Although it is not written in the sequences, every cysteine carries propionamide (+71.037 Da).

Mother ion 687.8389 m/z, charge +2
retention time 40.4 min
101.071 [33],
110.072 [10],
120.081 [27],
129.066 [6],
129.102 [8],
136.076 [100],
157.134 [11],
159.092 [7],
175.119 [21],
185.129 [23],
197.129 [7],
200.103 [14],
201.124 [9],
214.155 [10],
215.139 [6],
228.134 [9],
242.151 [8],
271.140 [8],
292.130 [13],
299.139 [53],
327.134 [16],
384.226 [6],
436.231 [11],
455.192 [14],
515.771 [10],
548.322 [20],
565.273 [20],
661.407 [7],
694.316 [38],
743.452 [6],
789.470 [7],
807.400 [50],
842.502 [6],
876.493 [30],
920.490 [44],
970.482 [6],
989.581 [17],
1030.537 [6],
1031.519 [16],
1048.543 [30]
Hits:
#1 YYQLLEENFR, probability 99%
Modified residues: none | Precursor mass error: +1.2 ppm | Precursor neutral mass: 1373.663 Da
Matched peaks:
175.12  y1 +R
436.23  y3 +NF
565.27  y4 +E
694.32  y5 +E
807.40  y6 +L
920.49  y7 +L
1048.54  y8 +Q
327.13  b2 +YY
455.19  b3 +Q
1030.54  y8-H2O
1031.52  y8-NH3
515.77  y8-H2O^2
299.14  a2
214.16  QL-CO internal
242.15  QL internal
292.13  YQ internal
101.07  imm Q
120.08  imm F
136.08  imm Y
Likely interfering peptide: LAAQLSQLPLYR, charge 2, m/z 686.90; its peaks: b2 185.13, b4 384.23, y4 548.32, y5 661.41, y7 876.49, y8 989.58

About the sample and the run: The peptides result from digestion with trypsin. Mass spectrometer used: Q Exactive.